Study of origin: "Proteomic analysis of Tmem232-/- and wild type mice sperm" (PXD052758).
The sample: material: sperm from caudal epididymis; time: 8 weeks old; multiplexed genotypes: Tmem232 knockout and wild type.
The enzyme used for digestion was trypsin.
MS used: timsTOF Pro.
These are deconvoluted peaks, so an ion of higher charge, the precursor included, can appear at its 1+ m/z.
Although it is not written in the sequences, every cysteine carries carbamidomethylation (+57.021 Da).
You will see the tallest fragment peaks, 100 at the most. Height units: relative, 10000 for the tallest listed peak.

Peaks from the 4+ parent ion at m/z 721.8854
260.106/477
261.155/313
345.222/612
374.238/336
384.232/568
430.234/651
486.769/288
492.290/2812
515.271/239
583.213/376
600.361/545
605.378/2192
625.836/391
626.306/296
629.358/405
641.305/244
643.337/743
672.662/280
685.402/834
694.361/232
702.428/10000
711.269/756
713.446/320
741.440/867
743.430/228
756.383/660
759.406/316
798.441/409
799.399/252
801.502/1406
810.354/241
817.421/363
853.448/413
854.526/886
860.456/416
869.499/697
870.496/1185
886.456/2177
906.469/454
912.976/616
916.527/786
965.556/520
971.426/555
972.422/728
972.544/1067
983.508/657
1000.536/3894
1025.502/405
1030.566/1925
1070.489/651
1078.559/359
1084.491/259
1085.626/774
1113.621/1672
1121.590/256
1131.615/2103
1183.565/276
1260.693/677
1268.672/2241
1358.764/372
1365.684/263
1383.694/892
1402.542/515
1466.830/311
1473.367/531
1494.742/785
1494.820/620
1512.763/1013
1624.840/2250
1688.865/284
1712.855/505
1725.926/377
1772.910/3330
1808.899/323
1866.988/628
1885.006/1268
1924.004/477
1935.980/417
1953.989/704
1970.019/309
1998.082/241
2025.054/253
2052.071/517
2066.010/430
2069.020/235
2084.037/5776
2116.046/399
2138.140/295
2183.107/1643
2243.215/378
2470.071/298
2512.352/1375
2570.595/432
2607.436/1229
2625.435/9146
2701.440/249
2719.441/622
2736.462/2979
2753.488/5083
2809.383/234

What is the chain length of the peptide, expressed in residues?
The peptide is 24 residues long.

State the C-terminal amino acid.
That is arginine (R).

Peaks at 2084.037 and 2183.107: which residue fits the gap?
Gap: 99.070 | Match: valine (V) | Residue mass: 99.068

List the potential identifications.
MQLNRPFLIFIQDHTNDVPLFLGR
ID confidence: almost certain, 99%

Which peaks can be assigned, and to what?
345.222 [y3], 492.290 [y4], 605.378 [y5], 702.428 [y6], 801.502 [y7], 916.527 [y8], 1030.566 [y9], 1131.615 [y10], 1268.672 [y11], 1383.694 [y12], 756.383 [y13++], 1624.840 [y14], 886.456 [y15++], 1885.006 [y16], 1998.082 [y17], 1121.590 [y19++], 2512.352 [y21], 2625.435 [y22], 2753.488 [y23], 260.106 [b2], 643.337 [b5], 1000.536 [b8], 1113.621 [b9], 1260.693 [b10], 2084.037 [b17], 2183.107 [b18], 685.402 [y6-NH3], 625.836 [y11-H2O++], 1365.684 [y12-H2O], 1494.742 [y13-NH3], 1866.988 [y16-H2O], 2607.436 [y22-H2O], 2736.462 [y23-NH3], 626.306 [b5-NH3], 983.508 [b8-NH3], 2066.010 [b17-H2O], 972.544 [a8], 1085.626 [a9], 515.271 [int. NRPF]